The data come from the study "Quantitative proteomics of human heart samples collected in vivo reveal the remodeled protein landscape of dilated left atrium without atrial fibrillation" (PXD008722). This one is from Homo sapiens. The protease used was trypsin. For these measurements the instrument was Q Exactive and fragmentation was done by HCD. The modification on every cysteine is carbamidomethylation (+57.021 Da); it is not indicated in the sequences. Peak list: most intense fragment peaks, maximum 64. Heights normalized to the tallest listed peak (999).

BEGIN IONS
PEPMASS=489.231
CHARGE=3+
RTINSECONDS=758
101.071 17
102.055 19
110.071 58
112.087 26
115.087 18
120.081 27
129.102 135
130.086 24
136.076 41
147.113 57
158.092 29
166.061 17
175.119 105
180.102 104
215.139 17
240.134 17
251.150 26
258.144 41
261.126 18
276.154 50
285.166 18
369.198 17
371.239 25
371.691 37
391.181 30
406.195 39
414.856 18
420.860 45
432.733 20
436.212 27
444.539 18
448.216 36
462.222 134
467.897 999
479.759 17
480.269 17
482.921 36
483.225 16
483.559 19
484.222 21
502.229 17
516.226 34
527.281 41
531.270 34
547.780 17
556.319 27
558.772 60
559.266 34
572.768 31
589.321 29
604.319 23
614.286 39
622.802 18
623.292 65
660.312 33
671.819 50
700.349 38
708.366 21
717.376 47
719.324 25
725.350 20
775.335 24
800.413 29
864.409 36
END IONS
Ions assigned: 175.119 (y1 +R) | 285.166 (b2 +RQ) | 371.691 (b5^2+ +WRD) | 436.212 (b6^2+ +E) | 516.226 (b7^2+ +C) | 572.768 (b8^2+ +L) | 158.092 (y1-17) | 371.239 (y3-64) | 531.270 (y4-64) | 660.312 (y5-64) | 775.335 (y6-64) | 725.350 (b5-17) | 467.897 (p-64^3+) | 483.225 (p-18^3+) | 483.559 (p-17^3+) | 101.071 (immonium Q) | 102.055 (immonium E) | 112.087 (immonium R-17)
Peptide candidates:
- RQWRDECLM[Oxidation]R - 90%
Calculated mass: 1464.6714 Da
Matched intensity: 47%
Cleavages seen: 6 of 9
Organism: Homo sapiens
Observed mass: 1464.671 Da